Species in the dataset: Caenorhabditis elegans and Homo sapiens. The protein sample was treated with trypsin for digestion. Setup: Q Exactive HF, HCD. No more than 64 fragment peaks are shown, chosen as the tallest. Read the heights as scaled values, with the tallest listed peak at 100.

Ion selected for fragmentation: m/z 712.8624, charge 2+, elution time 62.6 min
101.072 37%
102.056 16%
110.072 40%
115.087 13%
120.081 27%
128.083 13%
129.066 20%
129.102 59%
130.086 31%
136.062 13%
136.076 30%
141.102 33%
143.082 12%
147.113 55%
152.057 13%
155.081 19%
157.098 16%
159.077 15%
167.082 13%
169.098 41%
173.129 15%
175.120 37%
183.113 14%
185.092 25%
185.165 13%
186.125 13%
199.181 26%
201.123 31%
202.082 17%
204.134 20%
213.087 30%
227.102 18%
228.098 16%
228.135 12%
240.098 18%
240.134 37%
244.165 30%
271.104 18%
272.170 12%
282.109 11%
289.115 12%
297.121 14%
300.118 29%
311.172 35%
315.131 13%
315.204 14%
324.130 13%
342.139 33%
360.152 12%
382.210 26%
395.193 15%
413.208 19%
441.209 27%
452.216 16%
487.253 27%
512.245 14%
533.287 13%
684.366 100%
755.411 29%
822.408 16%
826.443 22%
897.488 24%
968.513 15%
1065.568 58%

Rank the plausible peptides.
SGGSAPAAAAPSGGAAPK
Reliability: secure
Not ruled out: none in contention

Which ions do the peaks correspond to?
129.102 y1-H2O+, 130.086 y1-NH3+, 147.113 y1+, 202.082 b3+, 240.134 int APA, 244.165 y2+, 271.104 b4-H2O+, 289.115 b4+, 311.172 int APAA, 315.204 y3+, 342.139 b5-H2O+, 360.152 b5+, 382.210 int PAAAA, 441.209 int PSGGAA, 533.287 y13++, 684.366 y8+, 755.411 y9+, 826.443 y10+, 897.488 y11+, 968.513 y12+, 1065.568 y13+

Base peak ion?
The ion y8+ accounts for m/z 684.366: the last 8 residues (PSGGAAPK), charge 1+.

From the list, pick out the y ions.
y1, y2, y3, y8, y9, y10, y11, y12 and y13.

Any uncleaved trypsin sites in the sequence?
Count: 0.

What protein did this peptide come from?
Large ribosomal subunit protein P2 (rplp-2.1, O01504, Caenorhabditis elegans), residues 67 to 84.